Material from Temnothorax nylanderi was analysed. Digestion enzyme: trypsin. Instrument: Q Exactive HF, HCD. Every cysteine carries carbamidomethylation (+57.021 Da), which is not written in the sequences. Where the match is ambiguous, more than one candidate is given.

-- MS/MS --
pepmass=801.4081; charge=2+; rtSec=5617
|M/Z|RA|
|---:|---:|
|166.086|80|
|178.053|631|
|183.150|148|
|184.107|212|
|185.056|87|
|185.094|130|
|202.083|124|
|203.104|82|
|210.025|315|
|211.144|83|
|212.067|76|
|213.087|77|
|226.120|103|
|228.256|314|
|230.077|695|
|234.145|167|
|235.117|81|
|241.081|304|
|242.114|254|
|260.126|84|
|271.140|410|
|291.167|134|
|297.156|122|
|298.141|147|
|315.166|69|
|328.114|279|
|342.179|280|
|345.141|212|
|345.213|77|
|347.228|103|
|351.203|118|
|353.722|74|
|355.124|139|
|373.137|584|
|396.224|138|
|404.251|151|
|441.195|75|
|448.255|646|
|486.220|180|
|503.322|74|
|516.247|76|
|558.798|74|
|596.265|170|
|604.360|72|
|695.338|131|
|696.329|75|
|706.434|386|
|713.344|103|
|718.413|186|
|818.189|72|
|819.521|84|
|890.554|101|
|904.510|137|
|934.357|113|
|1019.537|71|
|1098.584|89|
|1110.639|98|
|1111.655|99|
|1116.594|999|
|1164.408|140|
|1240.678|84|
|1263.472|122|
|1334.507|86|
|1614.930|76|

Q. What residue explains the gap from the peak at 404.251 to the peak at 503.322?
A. The gap amounts to 99.071; the matching residue is valine (V) at residue mass 99.068.

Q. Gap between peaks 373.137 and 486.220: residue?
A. The interval measures 113.083 and matches leucine or isoleucine (L/I), residue mass 113.084.

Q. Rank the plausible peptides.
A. (ac)-TDNLPDSVNTVLGSK
Match probability: 99%

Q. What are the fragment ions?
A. y(2) 234.15 | b(2)-18 241.08 | y(3) 291.17 | internal VNT-18 297.16 | internal VNT 315.17 | a(3) 345.14 | b(3)-18 355.12 | b(3) 373.14 | y(4) 404.25 | b(4) 486.22 | y(5) 503.32 | y(11)(2+) 558.80 | y(6) 604.36 | y(7) 718.41 | y(9) 904.51 | y(10) 1019.54 | y(11)-18 1098.58 | y(11) 1116.59

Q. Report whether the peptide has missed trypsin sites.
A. Missed sites: 0.

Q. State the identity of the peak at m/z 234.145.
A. The peak at m/z 234.145 comes from y(2), that is, the last 2 residues (SK), charge 1+.

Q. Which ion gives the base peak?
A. m/z 1116.594, ion y(11), the last 11 residues (PDSVNTVLGSK), charge 1+.